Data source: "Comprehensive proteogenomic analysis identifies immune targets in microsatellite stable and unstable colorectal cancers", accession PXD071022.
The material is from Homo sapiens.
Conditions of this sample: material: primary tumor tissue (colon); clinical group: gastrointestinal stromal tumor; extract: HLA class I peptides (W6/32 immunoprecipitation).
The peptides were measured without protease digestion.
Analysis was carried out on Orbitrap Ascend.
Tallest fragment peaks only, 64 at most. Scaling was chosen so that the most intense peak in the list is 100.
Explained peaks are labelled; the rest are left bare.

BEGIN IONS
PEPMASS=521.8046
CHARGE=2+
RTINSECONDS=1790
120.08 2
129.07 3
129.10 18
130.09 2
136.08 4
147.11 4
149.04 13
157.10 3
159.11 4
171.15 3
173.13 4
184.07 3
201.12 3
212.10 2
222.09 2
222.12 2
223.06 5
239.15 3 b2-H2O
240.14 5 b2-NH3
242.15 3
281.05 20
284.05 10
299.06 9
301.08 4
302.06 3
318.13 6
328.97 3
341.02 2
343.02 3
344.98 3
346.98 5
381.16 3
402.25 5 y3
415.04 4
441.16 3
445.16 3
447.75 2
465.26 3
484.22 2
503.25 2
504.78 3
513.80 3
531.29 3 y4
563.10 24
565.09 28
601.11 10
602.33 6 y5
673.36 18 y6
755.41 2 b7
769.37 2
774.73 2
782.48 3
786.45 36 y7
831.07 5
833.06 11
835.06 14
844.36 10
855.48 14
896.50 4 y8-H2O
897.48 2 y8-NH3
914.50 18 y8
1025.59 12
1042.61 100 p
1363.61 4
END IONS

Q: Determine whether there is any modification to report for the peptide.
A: No, none to report.

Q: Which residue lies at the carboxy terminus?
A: The residue is leucine or isoleucine (L/I).

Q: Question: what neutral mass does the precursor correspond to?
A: Evaluating 2 × (m/z − 1.00728) gives 1041.595 Da.

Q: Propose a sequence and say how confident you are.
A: KQLAAENRL
Estimated confidence: near certain, 99%